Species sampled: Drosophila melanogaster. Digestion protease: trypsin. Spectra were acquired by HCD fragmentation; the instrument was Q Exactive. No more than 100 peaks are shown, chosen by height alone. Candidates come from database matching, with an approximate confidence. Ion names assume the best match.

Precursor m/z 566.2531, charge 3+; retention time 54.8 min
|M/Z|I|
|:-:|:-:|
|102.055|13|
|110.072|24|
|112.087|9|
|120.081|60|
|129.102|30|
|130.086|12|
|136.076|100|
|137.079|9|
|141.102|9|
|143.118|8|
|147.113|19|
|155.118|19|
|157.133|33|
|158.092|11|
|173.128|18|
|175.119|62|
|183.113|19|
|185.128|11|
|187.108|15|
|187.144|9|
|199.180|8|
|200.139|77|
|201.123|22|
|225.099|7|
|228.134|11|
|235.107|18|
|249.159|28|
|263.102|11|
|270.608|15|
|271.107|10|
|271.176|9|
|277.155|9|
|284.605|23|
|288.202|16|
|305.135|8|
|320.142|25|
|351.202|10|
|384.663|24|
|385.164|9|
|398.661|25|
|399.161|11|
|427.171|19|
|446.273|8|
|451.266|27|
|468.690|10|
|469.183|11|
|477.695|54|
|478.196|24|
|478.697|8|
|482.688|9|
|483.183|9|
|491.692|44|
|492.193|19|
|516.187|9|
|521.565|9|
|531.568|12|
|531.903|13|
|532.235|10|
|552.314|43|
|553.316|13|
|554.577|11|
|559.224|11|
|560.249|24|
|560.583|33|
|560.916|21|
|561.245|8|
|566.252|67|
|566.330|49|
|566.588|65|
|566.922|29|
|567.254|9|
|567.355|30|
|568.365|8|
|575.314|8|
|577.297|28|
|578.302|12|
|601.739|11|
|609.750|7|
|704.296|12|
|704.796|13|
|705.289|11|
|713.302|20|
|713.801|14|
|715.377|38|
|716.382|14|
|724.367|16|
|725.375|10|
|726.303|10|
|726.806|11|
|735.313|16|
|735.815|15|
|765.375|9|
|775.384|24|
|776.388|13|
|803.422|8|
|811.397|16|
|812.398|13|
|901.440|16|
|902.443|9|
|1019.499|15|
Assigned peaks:
y1: 175.119
y2: 288.202
y3: 451.266
y4: 552.314
y5: 715.377
y7: 901.440
y12^2+: 735.313
b2: 228.134
y1-NH3: 158.092
y2-NH3: 271.176
y12-H2O^2+: 726.303
y12-NH3^2+: 726.806
a2: 200.139
precursor-H2O^3+: 560.249
precursor-NH3^3+: 560.583
precursor^3+: 566.252
immonium E: 102.055
immonium R-NH3: 112.087
immonium Y: 136.076
immonium Y M+1: 137.079
y4 M+1: 553.316
precursor-NH3^3+ M+1: 560.916
precursor-NH3^3+ M+2: 561.245
precursor^3+ M+1: 566.588
precursor^3+ M+2: 566.922
precursor^3+ M+3: 567.254
y5 M+1: 716.382
y12^2+ M+1: 735.815
y7 M+1: 902.443
Potential peptides:
1. NISQSVEGEYTYLR with a calcium ion in place of two protons (+37.947 Da); the site is not settled (probable, 90%)
Protein's organism: Drosophila melanogaster